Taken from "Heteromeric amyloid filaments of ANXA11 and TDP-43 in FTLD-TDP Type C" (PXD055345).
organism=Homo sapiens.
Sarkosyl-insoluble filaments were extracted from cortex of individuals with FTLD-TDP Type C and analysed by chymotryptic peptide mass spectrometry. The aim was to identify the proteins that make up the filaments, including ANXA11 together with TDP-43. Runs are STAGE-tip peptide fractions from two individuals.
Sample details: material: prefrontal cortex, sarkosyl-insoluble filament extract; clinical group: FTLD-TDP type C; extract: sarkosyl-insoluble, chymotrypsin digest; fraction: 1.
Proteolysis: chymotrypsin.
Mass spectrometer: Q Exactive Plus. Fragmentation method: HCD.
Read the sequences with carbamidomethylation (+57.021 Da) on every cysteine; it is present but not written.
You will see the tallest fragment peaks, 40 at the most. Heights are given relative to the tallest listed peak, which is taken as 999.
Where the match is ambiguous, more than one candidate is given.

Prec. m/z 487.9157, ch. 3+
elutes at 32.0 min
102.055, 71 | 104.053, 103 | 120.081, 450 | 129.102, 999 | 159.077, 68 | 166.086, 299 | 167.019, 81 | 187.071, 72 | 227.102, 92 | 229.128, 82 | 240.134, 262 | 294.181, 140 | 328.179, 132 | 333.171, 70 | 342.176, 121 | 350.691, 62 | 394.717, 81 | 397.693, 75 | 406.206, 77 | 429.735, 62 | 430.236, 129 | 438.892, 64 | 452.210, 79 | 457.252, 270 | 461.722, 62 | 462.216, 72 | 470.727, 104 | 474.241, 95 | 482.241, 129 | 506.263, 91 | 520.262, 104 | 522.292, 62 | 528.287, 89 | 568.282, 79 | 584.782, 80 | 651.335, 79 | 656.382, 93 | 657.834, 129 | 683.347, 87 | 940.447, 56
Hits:
- GRKDPEQEVEKF [99%]
Modifications: none; Elemental formula: C63H100N18O22; Precursor mass error: -0.5 ppm; Explained intensity: 48%; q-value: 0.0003; Protein: Serrate RNA effector molecule homolog (SRRT, Q9BXP5); Protein positions: 689-700; Organism: Homo sapiens; Observed mass: 1460.725 Da; Termini: one end was not made by the enzyme; Residues whose order the peaks leave open: G1-D4, P5-E6
Fragment ions: {"166.086": "y1 +F", "294.181": "y2 +K", "522.292": "y4 +VE", "651.335": "y5 +E", "457.252": "b4", "229.128": "b4++", "683.347": "b6 +PE", "342.176": "b6++", "406.206": "b7++ +Q", "940.447": "b8 +E", "470.727": "b8++", "520.262": "b9++ +V", "584.782": "b10++ +E", "333.171": "b6-H2O++", "397.693": "b7-NH3++", "461.722": "b8-H2O++", "462.216": "b8-NH3++", "482.241": "parent-NH3+++", "227.102": "int. PE", "102.055": "imm E", "120.081": "imm F"}